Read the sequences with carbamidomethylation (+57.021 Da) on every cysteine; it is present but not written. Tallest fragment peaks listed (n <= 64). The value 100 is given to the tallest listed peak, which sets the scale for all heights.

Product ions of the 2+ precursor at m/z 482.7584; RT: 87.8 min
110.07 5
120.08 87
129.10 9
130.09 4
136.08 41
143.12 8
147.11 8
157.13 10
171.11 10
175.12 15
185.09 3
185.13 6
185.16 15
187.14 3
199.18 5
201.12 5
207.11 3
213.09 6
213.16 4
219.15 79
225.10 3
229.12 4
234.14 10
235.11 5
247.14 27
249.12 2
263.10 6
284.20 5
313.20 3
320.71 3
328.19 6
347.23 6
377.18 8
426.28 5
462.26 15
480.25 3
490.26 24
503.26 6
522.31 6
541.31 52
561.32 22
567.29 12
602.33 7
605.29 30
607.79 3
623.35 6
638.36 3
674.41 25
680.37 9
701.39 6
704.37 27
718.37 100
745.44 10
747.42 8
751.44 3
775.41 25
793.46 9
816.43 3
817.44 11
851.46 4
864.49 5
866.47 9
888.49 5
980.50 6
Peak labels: 120.08 imm. F | 175.12 y1 | 185.16 VL-CO internal | 201.12 LS internal | 213.16 VL internal | 219.15 a2 | 229.12 LD internal | 247.14 b2 | 328.19 VLD internal | 377.18 y3 | 490.26 y4 | 605.29 y5 | 718.37 y6 | 817.44 y7
Ranking:
* FVLDLSDR (0.99)
Formula: C43H69N11O14
Monoisotopic mass: 963.5025 Da
Precursor mass error: -0.3 ppm
Intensity explained: 48%
Cleavages seen: 6 of 7
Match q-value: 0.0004
Neutral mass: 963.502 Da
Residues whose order the peaks leave open: S6-D7
Probably co-isolated: RVGIDYALVDLSK (3+, m/z 483.61): 147.11 y1 | 234.14 y2 | 313.20 b3 | 347.23 y3 | 426.28 b4 | 462.26 y4 | 541.31 b5 | 561.32 y5 | 674.41 y6 | 704.37 b6 | 745.44 y7 | 775.41 b7 | 888.49 b8

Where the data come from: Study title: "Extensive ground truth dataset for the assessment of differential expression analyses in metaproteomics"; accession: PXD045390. The sample was digested using trypsin. Fragmentation: HCD; instrument: Orbitrap Exploris 480.